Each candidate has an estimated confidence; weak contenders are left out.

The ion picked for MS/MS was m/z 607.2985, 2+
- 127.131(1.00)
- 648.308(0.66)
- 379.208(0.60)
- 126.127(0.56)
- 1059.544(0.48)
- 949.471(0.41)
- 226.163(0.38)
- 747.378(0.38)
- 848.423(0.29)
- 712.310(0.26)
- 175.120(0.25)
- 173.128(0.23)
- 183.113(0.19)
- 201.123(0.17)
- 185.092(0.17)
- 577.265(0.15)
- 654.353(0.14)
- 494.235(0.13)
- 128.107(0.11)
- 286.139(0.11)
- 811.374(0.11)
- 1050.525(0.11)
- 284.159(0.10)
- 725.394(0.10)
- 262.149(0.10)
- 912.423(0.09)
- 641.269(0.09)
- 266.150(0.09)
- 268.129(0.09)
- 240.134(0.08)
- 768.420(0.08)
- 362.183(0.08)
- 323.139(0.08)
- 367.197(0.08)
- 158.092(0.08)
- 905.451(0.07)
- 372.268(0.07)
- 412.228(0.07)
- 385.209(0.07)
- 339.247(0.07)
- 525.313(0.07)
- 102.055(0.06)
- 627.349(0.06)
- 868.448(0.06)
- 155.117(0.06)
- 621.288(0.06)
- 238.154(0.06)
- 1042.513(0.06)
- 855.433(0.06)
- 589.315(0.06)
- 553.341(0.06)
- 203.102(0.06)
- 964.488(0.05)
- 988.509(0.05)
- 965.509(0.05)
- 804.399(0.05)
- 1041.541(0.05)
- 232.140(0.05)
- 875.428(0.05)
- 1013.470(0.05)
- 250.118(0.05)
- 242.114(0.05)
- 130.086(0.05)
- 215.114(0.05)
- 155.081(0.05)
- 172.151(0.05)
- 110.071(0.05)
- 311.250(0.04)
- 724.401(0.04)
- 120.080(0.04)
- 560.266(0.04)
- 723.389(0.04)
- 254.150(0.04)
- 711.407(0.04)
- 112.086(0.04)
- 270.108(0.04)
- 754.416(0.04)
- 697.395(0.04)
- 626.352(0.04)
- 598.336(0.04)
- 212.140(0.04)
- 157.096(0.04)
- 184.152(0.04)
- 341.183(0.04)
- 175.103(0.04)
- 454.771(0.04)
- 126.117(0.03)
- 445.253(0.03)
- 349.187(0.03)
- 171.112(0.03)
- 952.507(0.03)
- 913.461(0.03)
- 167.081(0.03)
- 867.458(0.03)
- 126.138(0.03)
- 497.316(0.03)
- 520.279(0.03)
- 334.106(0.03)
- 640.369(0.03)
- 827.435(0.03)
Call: VTTTVAM[+15.9949]DFGR
Confidence in the match: high
PTMs: oxidation on M7 | Cleavages seen: 9 of 10 | Measured neutral mass: 1212.582 Da | Stretches of unproven order: V1-T2
Labelled peaks:
175.120 → y1
232.140 → y2
379.208 → y3
494.235 → y4
641.269 → y5
712.310 → y6
811.374 → y7
912.423 → y8
1013.470 → y9
201.123 → b2
158.092 → y1-17
215.114 → y2-17
362.183 → y3-17
648.308 → y6-64
747.378 → y7-64
848.423 → y8-64
949.471 → y9-64
1050.525 → y10-64
183.113 → b2-18
284.159 → b3-18
385.209 → b4-18
173.128 → a2
334.106 → internal AM[+15.9949]D
112.086 → R-17 immonium
120.080 → F immonium

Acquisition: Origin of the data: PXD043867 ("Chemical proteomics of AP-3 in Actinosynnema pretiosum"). Source organism: Actinosynnema pretiosum. Conditions of this sample: strain: ATCC 31280; material: mycelium cell lysate; genotype: wild type; extract: photoaffinity probe pull-down, streptavidin enrichment; tmt mix: dead-YNE control probe (126) and QG-YNE AP-3 probe (127). Cleaved with trypsin. The fragmentation method was HCD, and the measurements were made on Orbitrap Fusion Lumos.